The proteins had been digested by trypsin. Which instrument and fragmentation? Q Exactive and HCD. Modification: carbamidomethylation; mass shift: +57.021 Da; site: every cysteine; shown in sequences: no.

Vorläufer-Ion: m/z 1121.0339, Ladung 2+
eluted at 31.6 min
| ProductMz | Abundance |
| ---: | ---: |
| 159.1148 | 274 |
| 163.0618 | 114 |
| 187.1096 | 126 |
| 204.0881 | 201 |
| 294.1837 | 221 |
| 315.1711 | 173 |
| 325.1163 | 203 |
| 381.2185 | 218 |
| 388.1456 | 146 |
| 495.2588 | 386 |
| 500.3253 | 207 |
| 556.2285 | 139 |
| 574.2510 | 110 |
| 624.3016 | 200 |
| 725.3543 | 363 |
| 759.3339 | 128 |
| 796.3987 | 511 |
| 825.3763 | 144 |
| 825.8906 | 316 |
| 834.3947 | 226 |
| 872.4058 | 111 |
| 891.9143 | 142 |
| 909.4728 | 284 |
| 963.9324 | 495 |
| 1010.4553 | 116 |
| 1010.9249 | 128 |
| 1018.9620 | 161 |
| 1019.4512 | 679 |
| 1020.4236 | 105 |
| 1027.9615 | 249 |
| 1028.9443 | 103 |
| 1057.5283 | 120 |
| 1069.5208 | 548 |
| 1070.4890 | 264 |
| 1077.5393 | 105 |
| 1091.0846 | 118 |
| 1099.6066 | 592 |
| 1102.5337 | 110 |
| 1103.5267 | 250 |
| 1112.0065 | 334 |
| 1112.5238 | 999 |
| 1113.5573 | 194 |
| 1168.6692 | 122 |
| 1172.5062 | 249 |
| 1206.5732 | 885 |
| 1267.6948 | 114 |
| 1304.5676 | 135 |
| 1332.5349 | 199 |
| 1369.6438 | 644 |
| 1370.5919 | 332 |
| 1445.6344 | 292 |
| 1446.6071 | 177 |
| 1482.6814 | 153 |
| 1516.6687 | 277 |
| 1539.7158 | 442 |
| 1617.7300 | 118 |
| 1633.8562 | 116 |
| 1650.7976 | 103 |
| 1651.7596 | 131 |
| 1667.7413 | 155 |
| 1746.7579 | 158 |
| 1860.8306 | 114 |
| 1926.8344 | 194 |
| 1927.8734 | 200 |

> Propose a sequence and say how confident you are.
SVQGSDQGLYHCIATENSFK
Match confidence: very high, 99%
Alternatives: none

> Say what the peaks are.
294.1837 → y2
381.2185 → y3
495.2588 → y4
624.3016 → y5
725.3543 → y6
796.3987 → y7
909.4728 → y8
1069.5208 → y9
1206.5732 → y10
1369.6438 → y11
1482.6814 → y12
1539.7158 → y13
834.3947 → y14²⁺
891.9143 → y15²⁺
1926.8344 → y17
963.9324 → y17²⁺
1027.9615 → y18²⁺
187.1096 → b2
315.1711 → b3
574.2510 → b6
759.3339 → b8
872.4058 → b9
1445.6344 → b13
1516.6687 → b14
1617.7300 → b15
1746.7579 → b16
1860.8306 → b17
1650.7976 → y14-NH3
825.3763 → y14-H2O²⁺
825.8906 → y14-NH3²⁺
1018.9620 → y18-H2O²⁺
1019.4512 → y18-NH3²⁺
556.2285 → b6-H2O
159.1148 → a2
1112.0065 → parent-H2O²⁺
1112.5238 → parent-NH3²⁺
388.1456 → internal-QGSD

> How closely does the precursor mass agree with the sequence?
Expected m/z 1121.0157; deviation +16.3 ppm.

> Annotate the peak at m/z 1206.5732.
For m/z 1206.5732, the assignment is y10: the last 10 residues (HCIATENSFK), charge 1+.

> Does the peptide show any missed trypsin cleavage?
Zero.

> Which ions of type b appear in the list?
b2, b3, b6, b8, b9, b13, b14, b15, b16 and b17.